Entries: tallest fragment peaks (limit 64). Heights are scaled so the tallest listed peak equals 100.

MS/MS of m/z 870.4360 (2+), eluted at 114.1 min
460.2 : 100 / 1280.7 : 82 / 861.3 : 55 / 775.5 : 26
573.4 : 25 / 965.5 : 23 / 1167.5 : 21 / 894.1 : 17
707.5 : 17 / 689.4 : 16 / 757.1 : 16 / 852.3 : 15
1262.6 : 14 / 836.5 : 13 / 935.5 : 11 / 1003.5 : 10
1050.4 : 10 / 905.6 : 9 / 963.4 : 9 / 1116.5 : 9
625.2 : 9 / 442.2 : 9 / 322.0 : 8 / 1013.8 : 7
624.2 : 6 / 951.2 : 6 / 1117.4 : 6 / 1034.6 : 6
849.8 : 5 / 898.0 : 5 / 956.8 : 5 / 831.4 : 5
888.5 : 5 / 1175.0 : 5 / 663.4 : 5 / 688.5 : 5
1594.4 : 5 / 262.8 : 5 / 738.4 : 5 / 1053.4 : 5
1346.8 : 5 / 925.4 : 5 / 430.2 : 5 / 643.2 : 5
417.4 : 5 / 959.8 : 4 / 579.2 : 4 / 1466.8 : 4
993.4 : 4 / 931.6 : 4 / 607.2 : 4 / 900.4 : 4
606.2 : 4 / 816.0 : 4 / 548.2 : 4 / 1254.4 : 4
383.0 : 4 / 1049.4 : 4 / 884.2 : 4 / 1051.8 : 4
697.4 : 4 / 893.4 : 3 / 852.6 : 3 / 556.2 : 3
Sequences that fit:
* YETMVIVESDLPSEK (very high, 99%)
Mods: none
Elemental formula: C76H122N16O28S
Monoisotopic mass: 1738.8335 Da
Bond coverage: 8 of 14
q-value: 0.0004
Source protein: Small ribosomal subunit protein bS6 (rpsF, S7TQL5)
Assigned peaks: 442.2 [y(4)-H2O], 460.2 [y(4)], 573.4 [y(5)], 606.2 [b(5)-H2O], 624.2 [b(5)], 688.5 [y(6)], 775.5 [y(7)], 836.5 [b(7)], 861.3 [precursor-H2O++], 965.5 [b(8)], 1003.5 [y(9)], 1034.6 [b(9)-H2O], 1116.5 [y(10)], 1117.4 [y(10) 13C], 1167.5 [b(10)], 1262.6 [b(11)-H2O], 1280.7 [b(11)], 1346.8 [y(12)]

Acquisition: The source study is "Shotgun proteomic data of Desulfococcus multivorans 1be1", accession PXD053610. The sample derives from Desulfococcus multivorans DSM 2059. Conditions of this sample: strain: 1be1 (DSM 2059); material: cells; extract: whole-cell lysate, tryptic digest (soluble proteins, shotgun). The proteins underwent trypsin digestion. The instrument was Bruker Daltonics amaZon series. Fragment tolerance: 0.5 m/z.